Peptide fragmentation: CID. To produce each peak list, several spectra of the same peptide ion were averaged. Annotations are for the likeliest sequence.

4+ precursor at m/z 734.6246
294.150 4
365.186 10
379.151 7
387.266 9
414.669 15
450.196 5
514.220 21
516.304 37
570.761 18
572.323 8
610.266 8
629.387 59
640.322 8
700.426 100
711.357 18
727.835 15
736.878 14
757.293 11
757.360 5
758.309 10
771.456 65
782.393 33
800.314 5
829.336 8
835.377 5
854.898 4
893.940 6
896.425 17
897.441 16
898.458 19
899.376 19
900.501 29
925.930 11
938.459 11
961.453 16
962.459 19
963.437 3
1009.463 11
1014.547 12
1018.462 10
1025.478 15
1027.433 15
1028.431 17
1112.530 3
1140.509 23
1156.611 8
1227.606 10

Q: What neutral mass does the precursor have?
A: Multiplying (m/z − 1.00728) by 4 gives a neutral mass of 2934.469 Da.

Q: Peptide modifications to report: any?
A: Yes, specifically oxidation on M8.

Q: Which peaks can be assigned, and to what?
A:
294.150,b3
365.186,b4
379.151,b8++
387.266,y3
414.669,b9++
450.196,b10++
514.220,b11++
516.304,y4
570.761,b12++
610.266,b7
629.387,y5
640.322,PIKDDA internal
700.426,y6
757.293,b8
771.456,y7
835.377,b10-CH4SO
854.898,b17++
898.458,y17++
899.376,b10
900.501,y8
925.930,b19++
961.453,b20++
963.437,b11-CH4SO
1009.463,b21-H2O++
1014.547,y9
1018.462,b21++
1027.433,b11
1028.431,b11 M+1
1140.509,b12
1156.611,y11

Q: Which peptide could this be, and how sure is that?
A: GVHAMGGM(+15.99)AAQIPIKDDAAANEAALELVR
P(correct): 0.85
Other candidates: GVHAM(+15.99)GGMAAQIPIKDDAAANEAALELVR, 0.15

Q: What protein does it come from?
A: Malate synthase, glyoxysomal (LIP, P49081), residues 333 to 361.